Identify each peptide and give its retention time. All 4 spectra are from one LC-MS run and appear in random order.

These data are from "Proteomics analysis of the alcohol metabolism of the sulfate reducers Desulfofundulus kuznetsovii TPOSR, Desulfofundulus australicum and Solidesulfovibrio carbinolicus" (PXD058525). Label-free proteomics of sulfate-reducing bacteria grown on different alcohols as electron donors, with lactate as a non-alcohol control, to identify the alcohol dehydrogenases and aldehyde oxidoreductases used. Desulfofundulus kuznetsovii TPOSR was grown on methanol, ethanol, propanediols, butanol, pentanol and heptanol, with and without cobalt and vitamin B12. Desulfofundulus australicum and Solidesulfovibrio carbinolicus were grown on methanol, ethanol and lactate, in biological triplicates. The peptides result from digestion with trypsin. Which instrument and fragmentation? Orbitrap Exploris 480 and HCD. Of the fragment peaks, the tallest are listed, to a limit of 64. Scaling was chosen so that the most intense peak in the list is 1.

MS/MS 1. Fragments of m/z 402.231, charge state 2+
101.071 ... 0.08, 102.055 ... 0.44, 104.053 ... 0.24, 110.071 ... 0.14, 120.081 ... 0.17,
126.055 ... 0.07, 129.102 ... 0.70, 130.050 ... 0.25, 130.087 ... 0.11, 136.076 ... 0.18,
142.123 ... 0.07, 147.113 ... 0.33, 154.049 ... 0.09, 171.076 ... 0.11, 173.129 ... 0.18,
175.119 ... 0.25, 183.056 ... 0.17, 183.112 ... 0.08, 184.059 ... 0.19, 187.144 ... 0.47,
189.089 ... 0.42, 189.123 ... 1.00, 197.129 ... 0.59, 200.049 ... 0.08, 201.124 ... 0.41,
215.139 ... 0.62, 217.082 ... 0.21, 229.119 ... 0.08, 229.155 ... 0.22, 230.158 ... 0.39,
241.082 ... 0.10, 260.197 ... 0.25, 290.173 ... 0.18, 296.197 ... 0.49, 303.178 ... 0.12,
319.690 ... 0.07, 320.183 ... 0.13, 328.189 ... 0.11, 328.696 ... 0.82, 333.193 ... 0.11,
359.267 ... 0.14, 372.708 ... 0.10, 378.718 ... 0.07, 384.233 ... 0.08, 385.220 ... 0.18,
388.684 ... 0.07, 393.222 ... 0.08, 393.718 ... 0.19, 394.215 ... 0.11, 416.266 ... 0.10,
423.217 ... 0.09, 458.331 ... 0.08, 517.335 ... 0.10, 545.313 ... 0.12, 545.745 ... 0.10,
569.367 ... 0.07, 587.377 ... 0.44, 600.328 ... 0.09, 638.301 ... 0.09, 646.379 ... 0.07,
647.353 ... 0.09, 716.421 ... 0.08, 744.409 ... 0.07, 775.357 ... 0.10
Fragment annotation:
147.113	y1+
260.197	y2+
359.267	y3+
458.331	y4+
587.377	y5+
716.421	y6+
217.082	b2+
129.102	y1-H2O+
130.087	y1-NH3+
569.367	y5-H2O+
189.089	a2+
393.222	precursor-H2O++
393.718	precursor-NH3++
102.055	E immonium
Top hit: SEEVVLK
Assignment confidence: almost certain, 99%
Eluted at 9.2 min

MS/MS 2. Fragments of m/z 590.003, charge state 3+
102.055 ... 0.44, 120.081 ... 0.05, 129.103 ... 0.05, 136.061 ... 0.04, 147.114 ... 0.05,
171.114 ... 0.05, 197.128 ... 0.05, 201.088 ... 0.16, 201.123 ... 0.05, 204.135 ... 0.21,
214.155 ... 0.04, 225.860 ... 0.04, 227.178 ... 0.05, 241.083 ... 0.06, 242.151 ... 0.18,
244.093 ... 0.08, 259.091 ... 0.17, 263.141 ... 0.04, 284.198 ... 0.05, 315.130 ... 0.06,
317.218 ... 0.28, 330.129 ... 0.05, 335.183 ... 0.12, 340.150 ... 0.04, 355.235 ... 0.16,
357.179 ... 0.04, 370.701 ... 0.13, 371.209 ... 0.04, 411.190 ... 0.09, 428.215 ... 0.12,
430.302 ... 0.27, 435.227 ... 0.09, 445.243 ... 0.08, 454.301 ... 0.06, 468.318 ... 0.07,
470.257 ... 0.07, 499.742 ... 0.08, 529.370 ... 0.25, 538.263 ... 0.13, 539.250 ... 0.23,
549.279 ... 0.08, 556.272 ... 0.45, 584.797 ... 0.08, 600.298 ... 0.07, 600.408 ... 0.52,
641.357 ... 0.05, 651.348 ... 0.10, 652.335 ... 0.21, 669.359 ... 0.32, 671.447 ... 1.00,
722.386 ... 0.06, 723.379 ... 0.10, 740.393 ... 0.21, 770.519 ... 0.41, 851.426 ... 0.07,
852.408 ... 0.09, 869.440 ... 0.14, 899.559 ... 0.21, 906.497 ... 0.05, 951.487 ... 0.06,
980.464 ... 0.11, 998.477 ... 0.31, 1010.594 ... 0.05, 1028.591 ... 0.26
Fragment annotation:
147.114	y1+
204.135	y2+
317.218	y3+
430.302	y4+
529.370	y5+
600.408	y6+
671.447	y7+
770.519	y8+
899.559	y9+
1028.591	y10+
242.151	b2+
428.215	b4+
556.272	b5+
669.359	b6+
740.393	b7+
869.440	b8+
998.477	b9+
129.103	y1-H2O+
1010.594	y10-H2O+
411.190	b4-NH3+
538.263	b5-H2O+
539.250	b5-NH3+
651.348	b6-H2O+
652.335	b6-NH3+
722.386	b7-H2O+
723.379	b7-NH3+
851.426	b8-H2O+
852.408	b8-NH3+
980.464	b9-H2O+
214.155	a2+
171.114	int(VA)
201.088	int(AE)
227.178	int(II)
241.083	int(EE-H2O)
244.093	int(DQ)
259.091	int(EE)
284.198	int(AVI)
315.130	int(ADQ)
330.129	int(AEE)
355.235	int(AAVI)
357.179	int(DQL)
102.055	E immonium
Top hit: QLADQLAEEVAAVIIGK
Assignment confidence: almost certain, 98%
Eluted at 55.9 min

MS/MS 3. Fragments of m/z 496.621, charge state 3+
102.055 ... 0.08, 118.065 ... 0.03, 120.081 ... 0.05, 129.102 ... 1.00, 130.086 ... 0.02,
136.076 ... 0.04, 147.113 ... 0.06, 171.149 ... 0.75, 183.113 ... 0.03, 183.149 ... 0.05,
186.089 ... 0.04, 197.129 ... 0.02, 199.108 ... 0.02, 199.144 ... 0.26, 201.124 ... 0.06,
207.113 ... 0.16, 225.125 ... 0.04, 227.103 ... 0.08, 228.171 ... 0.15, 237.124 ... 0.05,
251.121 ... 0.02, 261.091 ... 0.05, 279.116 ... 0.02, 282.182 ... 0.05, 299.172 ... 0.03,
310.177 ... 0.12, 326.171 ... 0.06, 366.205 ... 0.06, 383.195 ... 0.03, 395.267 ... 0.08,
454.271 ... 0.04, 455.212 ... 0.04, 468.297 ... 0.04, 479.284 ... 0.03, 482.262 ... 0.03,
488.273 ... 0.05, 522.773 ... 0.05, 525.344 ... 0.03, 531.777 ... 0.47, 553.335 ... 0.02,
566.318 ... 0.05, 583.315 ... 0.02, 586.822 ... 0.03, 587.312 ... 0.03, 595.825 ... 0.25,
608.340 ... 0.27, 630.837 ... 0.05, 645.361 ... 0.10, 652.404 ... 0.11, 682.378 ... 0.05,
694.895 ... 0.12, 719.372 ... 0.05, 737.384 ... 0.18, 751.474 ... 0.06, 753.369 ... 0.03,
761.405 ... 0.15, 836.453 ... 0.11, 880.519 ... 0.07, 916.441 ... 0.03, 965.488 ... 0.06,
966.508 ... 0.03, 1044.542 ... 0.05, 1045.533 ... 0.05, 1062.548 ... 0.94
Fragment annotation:
147.113	y1+
310.177	y2+
608.340	y5+
737.384	y6+
836.453	y7+
965.488	y8+
1062.548	y9+
531.777	y9++
595.825	y10++
645.361	y11++
694.895	y12++
199.144	b2+
652.404	b6+
751.474	b7+
880.519	b8+
129.102	y1-H2O+
130.086	y1-NH3+
719.372	y6-H2O+
1044.542	y9-H2O+
522.773	y9-H2O++
586.822	y10-H2O++
587.312	y10-NH3++
171.149	a2+
186.089	int(GQ)
199.108	int(PE-CO)
227.103	int(PE)
228.171	int(VK)
299.172	int(LGQ)
326.171	int(PEV)
455.212	int(PEVE)
102.055	E immonium
136.076	Y immonium
Top hit: VVVKPEVELGQYK
Assignment confidence: almost certain, 99%
Eluted at 17.2 min

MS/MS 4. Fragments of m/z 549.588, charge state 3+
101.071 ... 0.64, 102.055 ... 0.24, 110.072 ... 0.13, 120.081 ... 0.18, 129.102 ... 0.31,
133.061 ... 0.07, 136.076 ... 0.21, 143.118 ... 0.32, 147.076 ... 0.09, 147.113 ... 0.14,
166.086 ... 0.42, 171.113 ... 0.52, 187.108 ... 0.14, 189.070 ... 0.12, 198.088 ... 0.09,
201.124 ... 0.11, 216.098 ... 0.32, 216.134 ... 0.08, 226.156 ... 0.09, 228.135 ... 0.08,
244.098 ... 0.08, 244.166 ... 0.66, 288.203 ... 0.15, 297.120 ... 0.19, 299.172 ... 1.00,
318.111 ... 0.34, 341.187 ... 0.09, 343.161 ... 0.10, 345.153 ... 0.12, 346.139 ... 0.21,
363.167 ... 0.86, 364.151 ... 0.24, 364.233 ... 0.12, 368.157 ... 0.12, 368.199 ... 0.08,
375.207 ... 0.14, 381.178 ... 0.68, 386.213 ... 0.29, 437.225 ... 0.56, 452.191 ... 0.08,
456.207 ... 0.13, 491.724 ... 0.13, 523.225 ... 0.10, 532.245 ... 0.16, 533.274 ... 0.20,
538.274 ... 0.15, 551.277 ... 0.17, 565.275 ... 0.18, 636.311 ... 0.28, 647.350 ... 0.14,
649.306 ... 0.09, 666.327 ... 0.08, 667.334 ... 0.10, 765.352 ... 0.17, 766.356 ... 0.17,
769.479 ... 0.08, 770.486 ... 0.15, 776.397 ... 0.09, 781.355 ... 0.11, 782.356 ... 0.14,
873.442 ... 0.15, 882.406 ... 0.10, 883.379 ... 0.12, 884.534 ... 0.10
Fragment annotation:
147.113	y1+
244.166	y2+
375.207	y3+
538.274	y4+
666.327	y5+
781.355	y6+
882.406	y7+
565.275	b6+
636.311	b7+
765.352	b8+
129.102	y1-H2O+
226.156	y2-H2O+
649.306	y5-NH3+
101.071	Q immonium
102.055	E immonium
110.072	H immonium
136.076	Y immonium
Top hit: IAHDAGAETDQYMPK
Assignment confidence: almost certain, 99%
Eluted at 12.5 min